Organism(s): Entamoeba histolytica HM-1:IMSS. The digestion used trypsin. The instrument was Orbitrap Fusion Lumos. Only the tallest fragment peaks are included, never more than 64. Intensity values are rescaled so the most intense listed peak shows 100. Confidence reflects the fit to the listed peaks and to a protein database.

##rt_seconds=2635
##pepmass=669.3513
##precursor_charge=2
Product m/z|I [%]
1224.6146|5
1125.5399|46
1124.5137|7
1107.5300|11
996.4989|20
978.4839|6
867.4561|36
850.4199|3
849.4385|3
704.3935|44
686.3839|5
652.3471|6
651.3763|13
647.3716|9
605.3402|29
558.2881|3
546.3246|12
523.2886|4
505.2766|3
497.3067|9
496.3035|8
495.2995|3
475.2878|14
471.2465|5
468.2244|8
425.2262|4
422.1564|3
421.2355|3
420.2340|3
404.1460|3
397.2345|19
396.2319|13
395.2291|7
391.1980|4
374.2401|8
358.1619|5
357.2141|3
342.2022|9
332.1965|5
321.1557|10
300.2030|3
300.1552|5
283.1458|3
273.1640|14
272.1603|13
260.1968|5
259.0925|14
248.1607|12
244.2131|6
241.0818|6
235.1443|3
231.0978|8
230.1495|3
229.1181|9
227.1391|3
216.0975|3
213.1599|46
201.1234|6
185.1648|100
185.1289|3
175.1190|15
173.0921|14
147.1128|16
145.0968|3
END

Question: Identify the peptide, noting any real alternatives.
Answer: LVEEYGTATNIK
Match confidence: very strong

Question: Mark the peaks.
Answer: 145.0968: internal TA-CO, 147.1128: y1, 173.0921: internal TA, 185.1648: a2, 201.1234: internal VE-CO, 213.1599: b2, 216.0975: internal TN, 229.1181: internal VE, 231.0978: internal EE-CO, 241.0818: internal EE-H2O, 259.0925: internal EE, 260.1968: y2, 342.2022: b3, 357.2141: y3-NH3, 358.1619: internal VEE, 374.2401: y3, 404.1460: internal EEY-H2O, 422.1564: internal EEY, 425.2262: y8-H2O²⁺, 471.2465: b4, 475.2878: y4, 546.3246: y5, 647.3716: y6, 686.3839: y7-H2O, 704.3935: y7, 849.4385: y8-H2O, 867.4561: y8, 978.4839: y9-H2O, 996.4989: y9, 1107.5300: y10-H2O, 1125.5399: y10, 1224.6146: y11

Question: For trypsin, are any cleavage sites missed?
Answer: None were missed.

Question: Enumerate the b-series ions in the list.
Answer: b2, b3 and b4.